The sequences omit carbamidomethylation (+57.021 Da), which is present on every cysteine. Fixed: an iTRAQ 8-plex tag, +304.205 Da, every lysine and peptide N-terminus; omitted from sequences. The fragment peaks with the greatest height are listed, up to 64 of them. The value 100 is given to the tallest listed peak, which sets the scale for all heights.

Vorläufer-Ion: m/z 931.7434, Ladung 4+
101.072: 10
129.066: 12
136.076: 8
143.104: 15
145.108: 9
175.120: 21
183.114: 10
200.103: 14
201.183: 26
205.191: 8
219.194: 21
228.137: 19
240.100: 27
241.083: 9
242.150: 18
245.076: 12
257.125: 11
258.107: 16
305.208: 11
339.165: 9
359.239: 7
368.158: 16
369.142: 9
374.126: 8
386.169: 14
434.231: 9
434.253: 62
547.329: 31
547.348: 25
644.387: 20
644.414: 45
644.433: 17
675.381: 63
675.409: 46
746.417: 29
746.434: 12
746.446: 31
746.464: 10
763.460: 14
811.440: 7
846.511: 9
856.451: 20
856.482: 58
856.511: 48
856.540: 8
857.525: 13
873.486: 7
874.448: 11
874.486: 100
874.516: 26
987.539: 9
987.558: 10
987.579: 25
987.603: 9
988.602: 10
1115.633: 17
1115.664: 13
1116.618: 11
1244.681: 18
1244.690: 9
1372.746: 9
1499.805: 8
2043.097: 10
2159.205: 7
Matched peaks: 101.072 imm(Q), 175.120 y1, 359.239 y3, 368.158 int QEQ-H2O, 386.169 int QEQ, 434.253 b1, 547.348 b2, 644.414 y6, 675.409 b3, 746.434 b4, 811.440 y12^2, 856.482 y8, 874.486 b5, 987.579 b6, 1115.633 b7, 1244.681 b8, 1372.746 b9
Top candidate: ELQAQLQEQQVQVEM[Oxidation]DMSKPDLTAALR (prob. 75%) or ELQAQLQEQQVQVEMDM[Oxidation]SKPDLTAALR (prob. 25%)
Positional isomers that this scan does not fully resolve.
Measured neutral mass: 3722.944 Da

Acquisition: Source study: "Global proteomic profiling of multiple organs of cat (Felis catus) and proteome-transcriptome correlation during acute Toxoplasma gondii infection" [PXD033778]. In terms of species, the sample is from Felis catus. Proteolytic enzyme: trypsin. Acquisition instrument: TripleTOF 5600.